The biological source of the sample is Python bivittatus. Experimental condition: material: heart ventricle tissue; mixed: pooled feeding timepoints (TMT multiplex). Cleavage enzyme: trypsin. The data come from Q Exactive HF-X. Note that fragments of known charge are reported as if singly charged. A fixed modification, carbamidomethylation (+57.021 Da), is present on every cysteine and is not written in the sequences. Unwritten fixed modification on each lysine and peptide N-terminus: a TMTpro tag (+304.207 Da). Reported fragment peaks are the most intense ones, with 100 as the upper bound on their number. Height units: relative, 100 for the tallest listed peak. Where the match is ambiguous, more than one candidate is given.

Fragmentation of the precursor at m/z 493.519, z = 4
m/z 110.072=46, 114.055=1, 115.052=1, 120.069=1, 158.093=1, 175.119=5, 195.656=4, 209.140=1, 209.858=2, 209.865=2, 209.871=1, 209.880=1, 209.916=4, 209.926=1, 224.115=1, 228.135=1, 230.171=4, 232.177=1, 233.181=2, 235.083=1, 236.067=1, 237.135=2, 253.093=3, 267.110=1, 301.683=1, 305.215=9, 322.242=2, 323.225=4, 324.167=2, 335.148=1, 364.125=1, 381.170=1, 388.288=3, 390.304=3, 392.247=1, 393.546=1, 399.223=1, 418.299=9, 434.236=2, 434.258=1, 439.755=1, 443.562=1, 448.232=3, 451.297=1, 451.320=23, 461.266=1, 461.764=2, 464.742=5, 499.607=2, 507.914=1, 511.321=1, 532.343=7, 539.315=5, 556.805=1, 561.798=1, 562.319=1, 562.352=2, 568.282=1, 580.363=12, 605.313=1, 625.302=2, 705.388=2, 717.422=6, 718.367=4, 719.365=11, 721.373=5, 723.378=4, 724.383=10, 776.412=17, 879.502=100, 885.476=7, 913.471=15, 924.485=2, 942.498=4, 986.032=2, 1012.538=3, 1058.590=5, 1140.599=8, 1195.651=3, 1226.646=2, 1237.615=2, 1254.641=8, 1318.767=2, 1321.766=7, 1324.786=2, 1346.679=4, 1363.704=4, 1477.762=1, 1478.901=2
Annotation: 451.320 [y1 +K], 580.363 [y2 +E], 717.422 [y3 +H], 1058.590 [y6 +VQN], 1195.651 [y7 +H], 399.223 [y7 3+], 418.299 [b1 +I], 532.343 [b2 +N], 776.412 [b4 +ED], 913.471 [b5 +H], 1012.538 [b6 +V], 1140.599 [b7 +Q], 1254.641 [b8 +N], 562.352 [y2-H2O], 942.498 [y5-NH3], 448.232 [b5-H2O 2+], 561.798 [b7-H2O 2+], 1237.615 [b8-NH3], 390.304 [a1], 885.476 [a5], 1226.646 [a8], 986.032 [precursor 2+], 110.072 [imm(H)], 305.215 [tag ion]
Possible peptides: {"INEDHVQNHEK": "firm, 99%"}
Mods: only the fixed ones
Elemental formula: C72[13C]14H137N21[15N]4O27
Calculated mass: 1970.0467 Da
Matched intensity: 44%
Backbone bonds with an ion: 9 of 10
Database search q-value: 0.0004
From protein: Serine/threonine-protein kinase RIO3 (RIOK3, A0A9F2R4D8)
Location: 494-504
Taxon: Python bivittatus